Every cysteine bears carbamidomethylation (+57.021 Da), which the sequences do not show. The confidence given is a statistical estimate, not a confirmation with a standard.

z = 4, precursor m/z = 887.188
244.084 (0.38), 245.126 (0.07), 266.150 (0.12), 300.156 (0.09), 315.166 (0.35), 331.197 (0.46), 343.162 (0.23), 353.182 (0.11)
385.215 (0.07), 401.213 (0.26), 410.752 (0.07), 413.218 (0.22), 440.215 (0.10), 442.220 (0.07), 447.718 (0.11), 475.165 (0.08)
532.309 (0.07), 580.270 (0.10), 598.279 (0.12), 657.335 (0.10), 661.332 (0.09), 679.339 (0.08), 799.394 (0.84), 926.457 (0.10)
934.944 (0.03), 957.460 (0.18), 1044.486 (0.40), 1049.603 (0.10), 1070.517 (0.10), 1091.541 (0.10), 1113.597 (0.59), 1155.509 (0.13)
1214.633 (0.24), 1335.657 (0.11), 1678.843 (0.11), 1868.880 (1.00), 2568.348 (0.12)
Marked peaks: [(245.126, "internal-PF"), (266.150, "internal-PPA"), (315.166, "a4"), (331.197, "y3"), (343.162, "b4"), (353.182, "internal-PPAS"), (413.218, "internal-FPPA"), (440.215, "b5"), (657.335, "internal-PFPPAF"), (679.339, "internal-PSLFSF"), (799.394, "y7"), (926.457, "y19-NH3++"), (934.944, "y19++"), (957.460, "y9"), (1044.486, "y10"), (1155.509, "y11-NH3"), (1868.880, "y19")]
Proposed sequence: GADVPFPPAFPSLFSFPPASSASVQSASPNQEPSK, 0.60
Observed mass: 3544.723 Da

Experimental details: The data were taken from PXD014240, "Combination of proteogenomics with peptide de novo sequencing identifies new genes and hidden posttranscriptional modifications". Biological source: Sordaria macrospora. Recorded for this sample: strain: R19027 (wild type); genotype: wild type; genome: PRJNA391581; material: mycelium; time: 7 days; medium: BMM liquid medium; method: trypsin digestion, pH 8. Digestion: trypsin.